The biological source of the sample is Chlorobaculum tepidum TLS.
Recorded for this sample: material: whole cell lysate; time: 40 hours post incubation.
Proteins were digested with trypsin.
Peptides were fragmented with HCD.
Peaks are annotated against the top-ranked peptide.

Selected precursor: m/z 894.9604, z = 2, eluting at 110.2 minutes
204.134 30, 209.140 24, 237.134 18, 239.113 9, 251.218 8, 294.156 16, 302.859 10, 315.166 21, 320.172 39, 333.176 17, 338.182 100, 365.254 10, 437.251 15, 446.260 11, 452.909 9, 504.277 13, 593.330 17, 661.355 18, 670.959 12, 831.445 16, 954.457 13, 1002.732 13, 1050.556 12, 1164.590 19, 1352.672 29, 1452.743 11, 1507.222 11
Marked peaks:
- 204.134: y2 +GK
- 333.176: y3 +E
- 446.260: y4 +L
- 593.330: y5 +F
- 1050.556: y10
- 1164.590: y12 +GG
- 1352.672: y14 +ST
- 338.182: b3 +VTH
- 437.251: b4 +V
- 954.457: b11
- 315.166: y3-H2O
- 320.172: b3-H2O
- 209.140: int. HV-CO
- 237.134: int. HV
- 239.113: int. TH
Best match: VTHVSTGGGASLEFLEGK
Probability: 99%
Modified residues: none | Chemical formula: C78H125N21O27 | Calculated monoisotopic mass: 1787.9054 Da | Precursor mass error: +0.5 ppm | Cleavages seen: 9 of 17 | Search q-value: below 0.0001 | Protein match: Phosphoglycerate kinase (pgk, Q8KAE1) | Taxon: Chlorobaculum tepidum | Neutral mass: 1787.906 Da | Order not fixed by the main ion series: V1-H3, S5-T6, G9-S11, L12-E13, G17-K18